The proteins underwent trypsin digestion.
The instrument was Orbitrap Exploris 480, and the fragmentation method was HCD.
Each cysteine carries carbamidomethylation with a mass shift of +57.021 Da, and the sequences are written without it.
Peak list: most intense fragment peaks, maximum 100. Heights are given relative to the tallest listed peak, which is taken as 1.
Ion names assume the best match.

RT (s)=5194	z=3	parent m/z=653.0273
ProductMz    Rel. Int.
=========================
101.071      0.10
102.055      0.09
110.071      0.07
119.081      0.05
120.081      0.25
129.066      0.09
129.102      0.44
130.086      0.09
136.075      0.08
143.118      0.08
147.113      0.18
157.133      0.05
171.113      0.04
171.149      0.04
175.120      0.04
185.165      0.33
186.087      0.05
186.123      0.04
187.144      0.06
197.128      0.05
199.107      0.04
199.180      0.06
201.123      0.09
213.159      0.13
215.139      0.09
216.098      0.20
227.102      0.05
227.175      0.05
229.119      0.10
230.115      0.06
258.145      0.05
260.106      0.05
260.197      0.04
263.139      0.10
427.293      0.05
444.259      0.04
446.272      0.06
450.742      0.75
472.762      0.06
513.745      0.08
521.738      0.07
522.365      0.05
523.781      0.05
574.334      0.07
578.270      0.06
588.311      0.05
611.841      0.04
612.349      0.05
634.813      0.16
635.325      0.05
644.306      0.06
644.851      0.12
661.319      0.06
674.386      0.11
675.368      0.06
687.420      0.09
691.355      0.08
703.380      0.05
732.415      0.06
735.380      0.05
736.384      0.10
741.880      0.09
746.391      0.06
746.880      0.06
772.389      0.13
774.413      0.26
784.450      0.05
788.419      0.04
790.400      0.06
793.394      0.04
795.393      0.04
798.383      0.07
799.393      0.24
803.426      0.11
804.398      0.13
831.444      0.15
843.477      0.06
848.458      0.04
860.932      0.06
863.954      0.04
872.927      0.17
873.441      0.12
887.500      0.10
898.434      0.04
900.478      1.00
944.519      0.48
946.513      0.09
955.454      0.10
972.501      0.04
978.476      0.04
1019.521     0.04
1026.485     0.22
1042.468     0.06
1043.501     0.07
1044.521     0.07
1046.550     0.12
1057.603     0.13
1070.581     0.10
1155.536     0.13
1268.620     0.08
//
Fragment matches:
y1+ +K 147.113
y5+ 674.386
y6+ +E 803.426
y7+ +P 900.478
y7++ 450.742
y9+ +GI 1070.581
b7+ 703.380
b8+ +A 774.413
b9+ +I 887.500
b10+ +G 944.519
b10++ 472.762
b11+ +I 1057.603
y1-H2O+ 129.102
y1-NH3+ 130.086
E immonium 102.055
F immonium 120.081
Putative IDs:
1. FGGKLEAAIGIPEEELRK [0.98]
Molecular formula: C88H145N23O27
Precursor error: -4.1 ppm
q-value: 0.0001
Measured neutral mass: 1956.060 Da
Residues whose order the peaks leave open: F1-A7, E14-R17
Probable second peptide in the scan: TNFDTLLEAGCHFGHLK (3+, m/z 653.98): b2+ 216.098, y2+ 260.197, y7+ 898.434, y8+ 955.454, y10+ 1155.536, y11+ 1268.620